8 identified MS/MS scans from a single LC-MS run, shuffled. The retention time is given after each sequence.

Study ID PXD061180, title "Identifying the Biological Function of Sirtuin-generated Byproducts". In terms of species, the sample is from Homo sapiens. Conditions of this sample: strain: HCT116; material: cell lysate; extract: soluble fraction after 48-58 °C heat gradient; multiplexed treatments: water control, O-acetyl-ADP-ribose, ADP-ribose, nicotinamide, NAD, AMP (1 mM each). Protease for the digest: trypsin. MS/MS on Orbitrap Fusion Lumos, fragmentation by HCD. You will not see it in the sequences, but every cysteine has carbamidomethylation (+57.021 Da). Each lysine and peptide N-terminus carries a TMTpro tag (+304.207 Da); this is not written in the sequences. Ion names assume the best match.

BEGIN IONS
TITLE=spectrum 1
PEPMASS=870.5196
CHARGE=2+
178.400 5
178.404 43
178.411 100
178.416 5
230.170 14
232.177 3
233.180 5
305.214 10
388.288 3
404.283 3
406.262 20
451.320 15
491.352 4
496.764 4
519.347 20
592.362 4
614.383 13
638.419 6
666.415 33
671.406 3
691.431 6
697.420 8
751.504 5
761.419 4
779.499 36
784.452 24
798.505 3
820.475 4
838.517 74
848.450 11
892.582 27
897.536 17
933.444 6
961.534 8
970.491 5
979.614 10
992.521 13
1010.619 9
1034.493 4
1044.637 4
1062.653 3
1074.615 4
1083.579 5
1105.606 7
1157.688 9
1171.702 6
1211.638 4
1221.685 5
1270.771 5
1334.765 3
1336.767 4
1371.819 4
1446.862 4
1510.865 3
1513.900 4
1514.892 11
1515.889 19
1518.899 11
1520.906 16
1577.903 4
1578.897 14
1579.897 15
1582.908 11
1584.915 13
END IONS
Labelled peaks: 838.517 precursor-CH4SO^2+, 779.499 b4, 666.415 b3, 892.582 b5, 784.452 y4-CH4SO, 406.262 b1, 519.347 b2, 897.536 y5-CH4SO, 451.320 y1, 614.383 y2, 848.450 y4, 979.614 b6, 305.214 intact tag, 1010.619 y6-CH4SO, 1157.688 y7-CH4SO, 961.534 y5, 697.420 y3-CH4SO, 638.419 a3, 1221.685 y7, 1270.771 y8-CH4SO, 751.504 a4, 1074.615 y6, 761.419 y3, 491.352 a2, 1062.653 b7-CH4SO, 1334.765 y8
Possible identities:
* TIFIISM[Oxidation]YK (confident, 99%)
Recorded at 78.7 min

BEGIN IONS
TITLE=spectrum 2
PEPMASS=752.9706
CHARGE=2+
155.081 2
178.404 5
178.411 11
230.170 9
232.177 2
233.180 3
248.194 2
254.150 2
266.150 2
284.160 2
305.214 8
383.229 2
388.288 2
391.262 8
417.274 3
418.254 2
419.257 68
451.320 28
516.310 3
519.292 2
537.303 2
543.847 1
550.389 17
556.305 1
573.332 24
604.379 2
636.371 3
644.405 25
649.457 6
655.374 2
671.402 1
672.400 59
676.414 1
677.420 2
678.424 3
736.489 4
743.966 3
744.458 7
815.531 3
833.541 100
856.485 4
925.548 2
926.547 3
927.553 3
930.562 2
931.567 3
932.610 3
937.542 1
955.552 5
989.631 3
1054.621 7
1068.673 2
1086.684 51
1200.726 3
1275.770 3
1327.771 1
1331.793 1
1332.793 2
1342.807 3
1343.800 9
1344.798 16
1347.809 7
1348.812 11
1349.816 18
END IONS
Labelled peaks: 833.541 y5, 419.257 b1, 672.400 b4, 1086.684 y8, 451.320 y1, 644.405 a4, 573.332 b3, 550.389 y2, 391.262 a1, 305.214 intact tag, 1054.621 b8, 744.458 precursor-NH3^2+, 649.457 y3, 955.552 b7, 856.485 b6, 736.489 y4, 815.531 y5-H2O, 932.610 y6, 989.631 y7, 927.553 a7, 417.274 y5^2+, 516.310 b2, 743.966 precursor-H2O^2+, 284.160 VPS internal, 254.150 PGV internal, 383.229 VPSV internal, 537.303 PGVPSV internal, 655.374 b4-NH3, 266.150 VPS-H2O internal, 1068.673 y8-H2O, 155.081 PG internal, 543.847 y8^2+, 937.542 b7-H2O, 556.305 b3-NH3
Possible identities:
* NPGVPSVVK (confident, 99%)
Recorded at 29.8 min

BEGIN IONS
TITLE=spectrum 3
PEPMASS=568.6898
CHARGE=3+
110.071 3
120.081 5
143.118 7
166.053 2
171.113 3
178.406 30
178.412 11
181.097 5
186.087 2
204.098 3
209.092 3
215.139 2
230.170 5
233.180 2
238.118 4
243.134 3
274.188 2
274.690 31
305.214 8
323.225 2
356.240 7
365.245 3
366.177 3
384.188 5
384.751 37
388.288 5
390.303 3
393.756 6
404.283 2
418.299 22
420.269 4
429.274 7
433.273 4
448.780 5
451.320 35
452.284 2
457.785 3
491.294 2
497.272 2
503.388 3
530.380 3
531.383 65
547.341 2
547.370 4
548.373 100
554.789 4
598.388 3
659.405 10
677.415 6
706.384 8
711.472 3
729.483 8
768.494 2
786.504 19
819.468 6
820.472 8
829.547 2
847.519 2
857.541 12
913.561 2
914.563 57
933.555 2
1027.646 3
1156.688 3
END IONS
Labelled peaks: 548.373 y2, 531.383 b2, 914.563 b7, 451.320 y1, 274.690 y2^2+, 418.299 b1, 786.504 b5, 857.541 b6, 659.405 y3-H2O, 729.483 b4, 305.214 intact tag, 143.118 GL-CO internal, 677.415 y3, 384.188 PTGAG internal, 1156.688 b9, 171.113 GL internal, 243.134 LE internal, 1027.646 b8, 711.472 b4-H2O, 390.303 a1, 503.388 a2, 829.547 a6, 215.139 LE-CO internal, 847.519 y5, 186.087 GAG internal, 497.272 PTGAGL internal, 768.494 b5-H2O
Possible identities:
* LLPTGAGLEPK (confident, 99%)
Recorded at 60.4 min

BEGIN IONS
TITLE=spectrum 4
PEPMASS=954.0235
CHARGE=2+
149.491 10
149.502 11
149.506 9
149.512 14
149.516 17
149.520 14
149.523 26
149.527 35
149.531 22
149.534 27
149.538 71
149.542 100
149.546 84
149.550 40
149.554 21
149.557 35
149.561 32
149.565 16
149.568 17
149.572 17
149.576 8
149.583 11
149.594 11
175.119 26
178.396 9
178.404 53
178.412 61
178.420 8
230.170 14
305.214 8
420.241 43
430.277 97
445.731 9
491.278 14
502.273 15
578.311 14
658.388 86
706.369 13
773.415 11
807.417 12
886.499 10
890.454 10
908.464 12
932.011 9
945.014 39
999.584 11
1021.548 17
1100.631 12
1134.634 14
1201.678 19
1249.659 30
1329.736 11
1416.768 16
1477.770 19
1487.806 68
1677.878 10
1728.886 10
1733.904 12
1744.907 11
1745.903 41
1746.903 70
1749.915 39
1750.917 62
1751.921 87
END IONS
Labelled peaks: 430.277 y4, 658.388 y6, 1487.806 y14, 420.241 b1, 945.014 precursor-H2O^2+, 1249.659 b9, 175.119 y1, 1477.770 b11, 1201.678 y11, 1021.548 b7, 1416.768 y13, 1134.634 b8, 578.311 b3, 491.278 b2, 706.369 b4, 908.464 b6, 1100.631 y10, 807.417 b5, 773.415 y7, 999.584 y9, 1329.736 y12, 886.499 y8, 890.454 b6-H2O, 305.214 intact tag
Possible identities:
* DASQTTLLDLDALAR (confident, 99%)
Recorded at 77.9 min

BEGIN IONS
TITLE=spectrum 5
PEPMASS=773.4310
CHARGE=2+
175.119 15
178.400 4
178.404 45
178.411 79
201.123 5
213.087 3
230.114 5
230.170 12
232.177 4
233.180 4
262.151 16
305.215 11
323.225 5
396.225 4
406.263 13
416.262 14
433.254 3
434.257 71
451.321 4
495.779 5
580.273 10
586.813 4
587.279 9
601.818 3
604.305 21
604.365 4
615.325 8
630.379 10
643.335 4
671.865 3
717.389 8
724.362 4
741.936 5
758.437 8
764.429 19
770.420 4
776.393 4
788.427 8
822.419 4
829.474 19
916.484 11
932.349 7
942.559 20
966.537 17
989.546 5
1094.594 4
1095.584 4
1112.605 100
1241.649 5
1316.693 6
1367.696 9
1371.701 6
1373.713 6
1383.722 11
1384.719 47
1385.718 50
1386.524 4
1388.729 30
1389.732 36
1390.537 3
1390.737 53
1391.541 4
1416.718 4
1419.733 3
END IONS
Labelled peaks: 1112.605 y11, 434.257 b1, 604.305 y6, 942.559 b6, 764.429 precursor-H2O^2+, 829.474 b5, 262.151 y2, 175.119 y1, 406.263 a1, 305.215 intact tag, 916.484 y9, 630.379 b3, 587.279 y6-NH3, 788.427 y8, 758.437 b4, 717.389 y7, 1095.584 y11-NH3, 1094.594 y11-H2O, 396.225 PVQA internal, 770.420 y8-H2O
Possible identities:
* EPVQALPSSASR (confident, 99%)
Recorded at 17.7 min

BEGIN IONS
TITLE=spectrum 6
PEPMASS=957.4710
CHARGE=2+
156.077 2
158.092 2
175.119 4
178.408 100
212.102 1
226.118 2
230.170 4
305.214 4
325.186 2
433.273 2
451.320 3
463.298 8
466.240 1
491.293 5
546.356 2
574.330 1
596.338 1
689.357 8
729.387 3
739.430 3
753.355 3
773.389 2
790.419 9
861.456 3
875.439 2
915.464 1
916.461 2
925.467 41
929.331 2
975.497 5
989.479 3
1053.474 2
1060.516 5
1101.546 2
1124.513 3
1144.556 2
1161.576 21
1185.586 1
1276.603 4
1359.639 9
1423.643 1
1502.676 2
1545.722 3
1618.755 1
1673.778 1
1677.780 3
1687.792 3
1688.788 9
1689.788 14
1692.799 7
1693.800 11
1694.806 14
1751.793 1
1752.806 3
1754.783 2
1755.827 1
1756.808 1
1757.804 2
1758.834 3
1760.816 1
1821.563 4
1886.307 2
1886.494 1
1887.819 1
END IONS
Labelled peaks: 925.467 precursor-CH4SO^2+, 1161.576 y9, 790.419 y6, 1359.639 y11-CH4SO, 463.298 a1, 689.357 b3-CH4SO, 491.293 b1, 975.497 y8, 1060.516 b6-CH4SO, 175.119 y1, 1276.603 y10, 305.214 intact tag, 989.479 b5-CH4SO, 861.456 y7, 1124.513 b6, 753.355 b3, 1053.474 b5, 875.439 b4-CH4SO, 773.389 y6-NH3, 1144.556 y9-NH3, 325.186 PQV internal, 158.092 y1-NH3, 574.330 b2-CH4SO, 466.240 y3, 1423.643 y11
Possible identities:
* WM[Oxidation]DWNAPQVQYR (confident, 99%)
Recorded at 45.5 min

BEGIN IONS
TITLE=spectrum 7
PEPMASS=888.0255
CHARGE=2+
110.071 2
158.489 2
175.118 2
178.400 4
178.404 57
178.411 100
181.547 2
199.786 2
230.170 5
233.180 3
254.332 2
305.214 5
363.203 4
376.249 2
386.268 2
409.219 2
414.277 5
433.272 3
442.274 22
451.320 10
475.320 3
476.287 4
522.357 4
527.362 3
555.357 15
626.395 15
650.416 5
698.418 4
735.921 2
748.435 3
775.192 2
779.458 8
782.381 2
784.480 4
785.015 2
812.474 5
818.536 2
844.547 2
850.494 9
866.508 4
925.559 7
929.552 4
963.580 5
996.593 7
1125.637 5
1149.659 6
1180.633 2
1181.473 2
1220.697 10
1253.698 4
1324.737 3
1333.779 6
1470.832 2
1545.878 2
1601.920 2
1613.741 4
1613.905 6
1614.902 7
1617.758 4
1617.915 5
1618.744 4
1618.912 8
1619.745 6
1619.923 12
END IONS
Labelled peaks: 442.274 b1, 555.357 b2, 626.395 b3, 451.320 y1, 1220.697 y8, 850.494 y5, 779.458 y4, 925.559 b5, 996.593 b6, 1333.779 y9, 1149.659 y7, 812.474 b4, 650.416 y3, 963.580 y6, 1125.637 b7, 305.214 intact tag, 414.277 a1, 784.480 a4, 1253.698 b8, 522.357 y2, 1324.737 b9, 527.362 a2, 110.071 imm. H
Possible identities:
* HIAWLAEQAK (confident, 99%)
Recorded at 39.9 min

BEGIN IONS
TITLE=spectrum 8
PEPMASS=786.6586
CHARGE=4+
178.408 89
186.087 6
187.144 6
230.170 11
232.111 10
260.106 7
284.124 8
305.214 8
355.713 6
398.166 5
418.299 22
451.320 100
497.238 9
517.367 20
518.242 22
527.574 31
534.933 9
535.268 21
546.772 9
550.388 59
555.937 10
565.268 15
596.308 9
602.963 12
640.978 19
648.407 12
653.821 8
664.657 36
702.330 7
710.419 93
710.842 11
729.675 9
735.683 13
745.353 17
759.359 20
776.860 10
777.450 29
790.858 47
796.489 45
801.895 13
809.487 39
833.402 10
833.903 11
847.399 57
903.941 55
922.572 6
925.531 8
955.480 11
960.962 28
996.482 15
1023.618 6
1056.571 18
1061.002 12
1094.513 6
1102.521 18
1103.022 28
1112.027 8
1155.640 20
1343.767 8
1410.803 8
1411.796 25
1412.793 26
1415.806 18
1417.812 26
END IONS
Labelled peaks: 451.320 y1, 710.419 y3, 550.388 y2, 847.399 b12^2+, 903.941 b13^2+, 790.858 b11^2+, 809.487 y4, 664.657 b15^3+, 527.574 b11^3+, 960.962 b14^2+, 1103.022 b17-NH3^2+, 535.268 b2, 759.359 b4, 640.978 b14^3+, 1102.521 b17-H2O^2+, 565.268 b12^3+, 996.482 b15^2+, 1061.002 b16^2+, 602.963 b13^3+, 710.842 b10^2+, 955.480 b6, 232.111 VC-CO internal, 546.772 b7^2+, 596.308 b8^2+, 305.214 intact tag, 653.821 b9^2+, 260.106 VC internal, 702.330 b10-NH3^2+, 1023.618 y6, 922.572 y5, 186.087 NA internal, 355.713 y3^2+
Possible identities:
* DDSHPVHVDNCILNAETLVCVK (confident, 99%)
Recorded at 60.8 min